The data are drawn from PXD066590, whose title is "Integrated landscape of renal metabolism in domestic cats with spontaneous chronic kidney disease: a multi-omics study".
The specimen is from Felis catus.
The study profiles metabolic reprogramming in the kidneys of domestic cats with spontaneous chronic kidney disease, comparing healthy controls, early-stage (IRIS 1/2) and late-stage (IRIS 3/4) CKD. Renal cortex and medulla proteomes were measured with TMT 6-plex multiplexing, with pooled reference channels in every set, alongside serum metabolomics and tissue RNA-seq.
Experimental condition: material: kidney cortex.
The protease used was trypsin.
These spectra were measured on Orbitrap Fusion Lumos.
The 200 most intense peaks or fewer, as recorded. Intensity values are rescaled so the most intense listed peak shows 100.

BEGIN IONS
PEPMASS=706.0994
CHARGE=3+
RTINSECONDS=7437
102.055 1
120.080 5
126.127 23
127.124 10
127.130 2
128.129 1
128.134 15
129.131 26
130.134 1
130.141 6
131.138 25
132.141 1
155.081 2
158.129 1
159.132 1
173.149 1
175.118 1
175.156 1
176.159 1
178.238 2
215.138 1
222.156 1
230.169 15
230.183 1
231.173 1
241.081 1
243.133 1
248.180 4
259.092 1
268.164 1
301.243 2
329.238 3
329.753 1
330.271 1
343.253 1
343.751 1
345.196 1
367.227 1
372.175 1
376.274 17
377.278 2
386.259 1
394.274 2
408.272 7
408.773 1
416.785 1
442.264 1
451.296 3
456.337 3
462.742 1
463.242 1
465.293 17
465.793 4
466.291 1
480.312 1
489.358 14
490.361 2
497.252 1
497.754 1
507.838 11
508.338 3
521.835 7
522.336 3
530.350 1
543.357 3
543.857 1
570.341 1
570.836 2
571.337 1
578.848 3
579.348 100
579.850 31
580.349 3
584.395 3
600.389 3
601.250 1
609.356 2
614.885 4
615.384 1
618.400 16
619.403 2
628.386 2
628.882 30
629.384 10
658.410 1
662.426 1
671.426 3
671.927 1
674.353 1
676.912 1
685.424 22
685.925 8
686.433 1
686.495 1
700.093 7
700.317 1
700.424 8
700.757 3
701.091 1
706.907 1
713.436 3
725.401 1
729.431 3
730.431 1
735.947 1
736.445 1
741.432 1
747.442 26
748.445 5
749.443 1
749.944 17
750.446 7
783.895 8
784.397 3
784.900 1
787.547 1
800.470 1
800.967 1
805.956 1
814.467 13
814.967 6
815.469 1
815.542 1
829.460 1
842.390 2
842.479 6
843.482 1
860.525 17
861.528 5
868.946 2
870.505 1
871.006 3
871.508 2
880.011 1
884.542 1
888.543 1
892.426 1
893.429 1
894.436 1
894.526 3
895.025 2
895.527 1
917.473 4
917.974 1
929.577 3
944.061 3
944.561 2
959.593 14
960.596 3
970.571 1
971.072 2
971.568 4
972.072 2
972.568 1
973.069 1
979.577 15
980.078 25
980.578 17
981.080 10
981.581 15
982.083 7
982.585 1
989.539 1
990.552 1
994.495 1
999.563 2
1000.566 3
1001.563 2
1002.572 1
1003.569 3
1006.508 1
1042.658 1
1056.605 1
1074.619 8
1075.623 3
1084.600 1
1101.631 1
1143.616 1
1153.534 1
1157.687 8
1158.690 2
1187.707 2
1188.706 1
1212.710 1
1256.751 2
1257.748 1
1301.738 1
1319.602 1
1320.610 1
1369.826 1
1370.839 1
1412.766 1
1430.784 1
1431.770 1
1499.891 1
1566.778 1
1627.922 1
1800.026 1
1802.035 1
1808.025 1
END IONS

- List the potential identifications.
  #1 [TMT6plex]-VK[TMT6plex]ENIDVLEELK[TMT6plex]: high

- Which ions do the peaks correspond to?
  102.055 = imm E; 126.127 = reporter; 127.124 = reporter; 127.130 = reporter; 128.129 = reporter; 128.134 = reporter; 129.131 = reporter; 130.134 = reporter; 130.141 = reporter; 131.138 = reporter; 132.141 = reporter isotope; 215.138 = LE-CO internal; 230.169 = whole tag; 231.173 = whole tag isotope; 241.081 = EE-H2O internal; 243.133 = LE internal; 259.092 = EE internal; 301.243 = a1; 329.238 = b1; 372.175 = LEE internal; 376.274 = y1; 377.278 = y1 isotope; 408.272 = b3++; 408.773 = b3++ isotope; 465.293 = b4++; 465.793 = b4++ isotope; 466.291 = b4++ 2nd isotope; 489.358 = y2; 490.361 = y2 isotope; 521.835 = b5++; 522.336 = b5++ isotope; 570.341 = b6-H2O++; 570.836 = b6-NH3++; 571.337 = b6-NH3++ isotope; 579.348 = b6++; 579.850 = b6++ isotope; 580.349 = b6++ 2nd isotope; 600.389 = y3-H2O; 618.400 = y3; 619.403 = y3 isotope; 628.882 = b7++; 629.384 = b7++ isotope; 676.912 = b8-NH3++; 685.424 = b8++; 685.925 = b8++ isotope; 686.433 = b8++ 2nd isotope; 686.495 = b2; 700.093 = precursor-H2O+++; 700.424 = precursor-H2O+++ isotope; 700.757 = precursor-H2O+++ 2nd isotope; 701.091 = precursor-H2O+++ 3rd isotope; 729.431 = y4-H2O; 730.431 = y4-H2O isotope; 741.432 = b9-NH3++; 747.442 = y4; 748.445 = y4 isotope; 749.443 = y4 2nd isotope; 749.944 = b9++; 750.446 = b9++ isotope; 787.547 = a3; 805.956 = b10-NH3++; 814.467 = b10++; 814.967 = b10++ isotope; 815.469 = b10++ 2nd isotope; 815.542 = b3; 860.525 = y5; 861.528 = y5 isotope; 871.006 = b11++; 871.508 = b11++ isotope; 894.526 = y11++; 895.025 = y11++ isotope; 895.527 = y11++ 2nd isotope; 929.577 = b4; 959.593 = y6; 960.596 = y6 isotope; 1042.658 = b5; 1056.605 = y7-H2O; 1074.619 = y7; 1075.623 = y7 isotope; 1157.687 = b6; 1158.690 = b6 isotope; 1187.707 = y8; 1188.706 = y8 isotope; 1256.751 = b7; 1257.748 = b7 isotope; 1301.738 = y9; 1412.766 = y10-H2O; 1430.784 = y10; 1627.922 = b10

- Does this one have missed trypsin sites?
  Yes; the enzyme missed 1, after K2.